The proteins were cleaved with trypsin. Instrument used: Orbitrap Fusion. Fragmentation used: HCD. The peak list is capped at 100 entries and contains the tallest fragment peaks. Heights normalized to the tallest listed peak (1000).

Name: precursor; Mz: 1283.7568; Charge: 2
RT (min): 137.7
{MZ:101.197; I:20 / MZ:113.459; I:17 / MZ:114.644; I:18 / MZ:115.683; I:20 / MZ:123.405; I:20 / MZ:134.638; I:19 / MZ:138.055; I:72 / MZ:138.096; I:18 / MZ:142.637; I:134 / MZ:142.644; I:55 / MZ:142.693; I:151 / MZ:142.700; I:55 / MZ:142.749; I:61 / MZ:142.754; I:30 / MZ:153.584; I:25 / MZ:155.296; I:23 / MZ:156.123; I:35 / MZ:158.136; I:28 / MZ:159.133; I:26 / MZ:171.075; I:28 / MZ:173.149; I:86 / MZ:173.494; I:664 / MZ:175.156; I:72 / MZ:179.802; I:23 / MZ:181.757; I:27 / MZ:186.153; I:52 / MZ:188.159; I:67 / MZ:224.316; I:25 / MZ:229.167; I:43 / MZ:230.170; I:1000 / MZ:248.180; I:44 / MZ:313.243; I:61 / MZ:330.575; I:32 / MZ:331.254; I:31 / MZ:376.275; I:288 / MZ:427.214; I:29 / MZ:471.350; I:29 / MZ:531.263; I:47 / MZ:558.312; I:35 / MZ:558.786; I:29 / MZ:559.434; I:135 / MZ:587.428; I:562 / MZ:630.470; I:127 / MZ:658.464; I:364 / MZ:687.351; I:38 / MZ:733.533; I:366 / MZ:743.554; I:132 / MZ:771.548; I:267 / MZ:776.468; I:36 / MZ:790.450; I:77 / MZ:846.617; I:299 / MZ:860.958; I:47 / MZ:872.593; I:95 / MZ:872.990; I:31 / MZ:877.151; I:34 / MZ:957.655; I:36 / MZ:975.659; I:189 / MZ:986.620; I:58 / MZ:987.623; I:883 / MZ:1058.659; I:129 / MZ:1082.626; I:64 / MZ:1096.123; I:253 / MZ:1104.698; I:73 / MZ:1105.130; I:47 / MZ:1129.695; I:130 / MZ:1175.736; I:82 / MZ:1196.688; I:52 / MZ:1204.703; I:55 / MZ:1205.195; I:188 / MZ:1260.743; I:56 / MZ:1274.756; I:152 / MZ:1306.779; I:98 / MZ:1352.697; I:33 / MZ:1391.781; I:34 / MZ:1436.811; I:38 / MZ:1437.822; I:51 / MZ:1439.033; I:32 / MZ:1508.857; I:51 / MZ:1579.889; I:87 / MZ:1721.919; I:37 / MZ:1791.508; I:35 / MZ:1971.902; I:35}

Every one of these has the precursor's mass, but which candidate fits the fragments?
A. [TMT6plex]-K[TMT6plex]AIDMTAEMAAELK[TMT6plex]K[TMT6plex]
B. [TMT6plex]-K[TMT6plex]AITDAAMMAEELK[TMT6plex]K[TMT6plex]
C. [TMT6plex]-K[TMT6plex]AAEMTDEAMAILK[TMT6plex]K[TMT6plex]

Answer: B ([TMT6plex]-K[TMT6plex]AITDAAMMAEELK[TMT6plex]K[TMT6plex]).

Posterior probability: 0.99
Fragment annotation: 230.170 (whole tag), 376.275 (y(1)+), 471.350 (internal-LK[TMT6plex]), 559.434 (a(1)+), 587.428 (b(1)+), 630.470 (a(2)+), 658.464 (b(2)+), 733.533 (y(2)+), 743.554 (a(3)+), 771.548 (b(3)+), 790.450 (y(10)++), 846.617 (y(3)+), 860.958 (b(12)++), 872.593 (b(4)+), 957.655 (y(4)-H2O+), 975.659 (y(4)+), 987.623 (b(5)+), 1058.659 (b(6)+), 1096.123 (b(14)++), 1104.698 (y(5)+), 1129.695 (b(7)+), 1175.736 (y(6)+), 1260.743 (b(8)+), 1274.756 (precursor-H2O++), 1306.779 (y(7)+), 1391.781 (b(9)+), 1437.822 (y(8)+), 1508.857 (y(9)+), 1579.889 (y(10)+)